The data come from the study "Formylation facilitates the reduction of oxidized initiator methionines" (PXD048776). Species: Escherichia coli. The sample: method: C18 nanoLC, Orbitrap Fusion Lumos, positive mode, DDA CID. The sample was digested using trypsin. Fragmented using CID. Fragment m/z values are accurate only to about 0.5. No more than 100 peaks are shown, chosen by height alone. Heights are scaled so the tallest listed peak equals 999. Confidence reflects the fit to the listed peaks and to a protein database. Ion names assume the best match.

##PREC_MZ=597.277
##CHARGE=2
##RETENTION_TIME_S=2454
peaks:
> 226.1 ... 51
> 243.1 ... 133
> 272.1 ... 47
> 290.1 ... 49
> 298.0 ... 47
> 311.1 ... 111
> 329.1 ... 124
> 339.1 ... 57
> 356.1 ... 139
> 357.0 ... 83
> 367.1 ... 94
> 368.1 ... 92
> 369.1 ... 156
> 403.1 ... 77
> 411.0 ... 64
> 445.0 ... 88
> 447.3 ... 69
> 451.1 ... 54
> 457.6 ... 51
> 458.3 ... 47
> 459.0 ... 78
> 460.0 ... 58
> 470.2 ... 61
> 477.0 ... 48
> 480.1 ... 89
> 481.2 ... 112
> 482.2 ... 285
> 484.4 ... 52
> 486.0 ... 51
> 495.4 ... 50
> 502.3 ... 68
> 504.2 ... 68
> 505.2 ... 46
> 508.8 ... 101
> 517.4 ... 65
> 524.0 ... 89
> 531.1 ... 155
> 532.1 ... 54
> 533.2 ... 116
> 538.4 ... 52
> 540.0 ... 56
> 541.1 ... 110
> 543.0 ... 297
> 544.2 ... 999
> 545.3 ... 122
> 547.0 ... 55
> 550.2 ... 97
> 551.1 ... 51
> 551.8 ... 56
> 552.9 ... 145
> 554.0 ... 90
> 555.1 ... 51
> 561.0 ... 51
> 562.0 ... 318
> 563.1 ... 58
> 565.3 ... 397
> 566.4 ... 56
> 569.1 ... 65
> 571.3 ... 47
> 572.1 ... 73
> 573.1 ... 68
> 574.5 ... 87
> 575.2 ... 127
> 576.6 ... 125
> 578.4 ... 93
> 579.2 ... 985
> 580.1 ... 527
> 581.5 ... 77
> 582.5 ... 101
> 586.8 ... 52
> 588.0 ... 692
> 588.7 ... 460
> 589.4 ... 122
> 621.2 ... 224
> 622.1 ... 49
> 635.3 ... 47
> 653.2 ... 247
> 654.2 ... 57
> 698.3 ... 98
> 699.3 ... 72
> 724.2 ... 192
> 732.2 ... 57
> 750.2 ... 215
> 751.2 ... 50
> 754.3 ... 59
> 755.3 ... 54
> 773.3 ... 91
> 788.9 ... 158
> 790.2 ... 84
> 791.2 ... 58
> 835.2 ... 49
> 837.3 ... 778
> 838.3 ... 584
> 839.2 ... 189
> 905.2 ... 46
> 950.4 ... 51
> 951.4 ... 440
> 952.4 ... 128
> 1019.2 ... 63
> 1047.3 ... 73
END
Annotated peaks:
* 226.1 = b3-H2O
* 272.1 = y2-H2O
* 290.1 = y2
* 311.1 = y5++
* 329.1 = a4
* 339.1 = b4-H2O
* 403.1 = y3
* 533.2 = y4-NH3
* 550.2 = y4
* 562.0 = y10++
* 588.0 = prec-H2O++
* 621.2 = y5
* 622.1 = y5 13C
* 732.2 = y6-H2O
* 750.2 = y6
* 751.2 = y6 13C
* 773.3 = b8-H2O
* 837.3 = y7
* 950.4 = y8
* 1019.2 = b10
Putative peptide: AN[+0.9840]GLSEAM[+15.9949]LDR (prob. 90%)
PTMs: deamidation on N2 and oxidation on M8; Elemental formula: C47H80N14O20S; Calculated monoisotopic mass: 1192.5394 Da; Matched intensity: 23%; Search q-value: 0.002; From protein: Gamma-glutamyl phosphate reductase (proA, Q8X7N4); Observed mass: 1192.539 Da; Residues the ladder does not order: N2-G3